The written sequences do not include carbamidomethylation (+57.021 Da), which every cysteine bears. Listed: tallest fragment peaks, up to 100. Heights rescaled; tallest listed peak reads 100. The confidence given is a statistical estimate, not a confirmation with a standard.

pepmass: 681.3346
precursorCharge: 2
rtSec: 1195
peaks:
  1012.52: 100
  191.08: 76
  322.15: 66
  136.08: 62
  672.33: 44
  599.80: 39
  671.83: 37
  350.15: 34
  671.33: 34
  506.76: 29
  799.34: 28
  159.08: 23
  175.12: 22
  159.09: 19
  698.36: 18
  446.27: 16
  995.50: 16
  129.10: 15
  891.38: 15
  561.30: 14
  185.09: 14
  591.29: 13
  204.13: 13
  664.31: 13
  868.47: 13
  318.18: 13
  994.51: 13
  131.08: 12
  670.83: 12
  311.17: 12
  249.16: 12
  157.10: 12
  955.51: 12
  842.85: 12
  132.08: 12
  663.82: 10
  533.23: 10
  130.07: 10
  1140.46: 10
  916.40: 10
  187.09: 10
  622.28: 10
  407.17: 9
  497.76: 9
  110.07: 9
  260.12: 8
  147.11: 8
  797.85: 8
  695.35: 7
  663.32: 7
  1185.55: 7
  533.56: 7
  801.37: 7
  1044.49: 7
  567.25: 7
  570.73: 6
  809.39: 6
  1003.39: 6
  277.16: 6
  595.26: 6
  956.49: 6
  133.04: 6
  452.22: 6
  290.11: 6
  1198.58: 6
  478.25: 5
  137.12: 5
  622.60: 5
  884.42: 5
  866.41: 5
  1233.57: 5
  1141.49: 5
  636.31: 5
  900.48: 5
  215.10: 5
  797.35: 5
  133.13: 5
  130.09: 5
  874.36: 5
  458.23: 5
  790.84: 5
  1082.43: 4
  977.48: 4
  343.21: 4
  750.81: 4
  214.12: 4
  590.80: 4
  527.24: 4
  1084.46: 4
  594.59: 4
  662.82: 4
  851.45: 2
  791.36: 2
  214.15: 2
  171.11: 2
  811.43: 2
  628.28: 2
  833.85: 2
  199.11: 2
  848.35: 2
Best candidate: YWGSGLHDKNGK (confidence 99%)
PTMs: none
Formula: C61H88N18O18
Precursor error: +1.7 ppm
Bond coverage: 11 of 11
Protein match: Serine/threonine-protein kinase VRK1 (VRK1, Q99986)
Explained peaks: immonium H at 110.07 | y1-18 at 129.10 | y1-17 at 130.09 | immonium Y at 136.08 | y1 at 147.11 | immonium W at 159.09 | int(GL) at 171.11 | y2 at 204.13 | y3 at 318.18 | a2 at 322.15 | b2 at 350.15 | b3 at 407.17 | y4 at 446.27 | y9^2+ at 478.25 | y10-18^2+ at 497.76 | y10^2+ at 506.76 | y5 at 561.30 | y11-18^2+ at 590.80 | y11-17^2+ at 591.29 | y11^2+ at 599.80 | a6 at 636.31 | b6 at 664.31 | prec-18^2+ at 672.33 | y6 at 698.36 | b7 at 801.37 | y7 at 811.43 | y8-17 at 851.45 | y8 at 868.47 | b8 at 916.40 | y9 at 955.51 | y10-18 at 994.51 | y10-17 at 995.50 | y10 at 1012.52 | b9 at 1044.49 | y11 at 1198.58

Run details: Sample organism: Homo sapiens. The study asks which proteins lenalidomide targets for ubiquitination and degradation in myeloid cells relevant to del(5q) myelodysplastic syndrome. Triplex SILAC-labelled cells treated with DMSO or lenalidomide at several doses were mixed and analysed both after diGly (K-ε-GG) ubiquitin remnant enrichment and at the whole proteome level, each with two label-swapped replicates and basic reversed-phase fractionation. The sample: extract: whole proteome; method: triplex SILAC (light/medium/heavy), basic reversed-phase fractionation, Q Exactive; silac mix: light lenalidomide 1 uM, medium lenalidomide 10 uM, heavy DMSO; fraction: 04. Digested with trypsin. Ion dissociation was performed by HCD.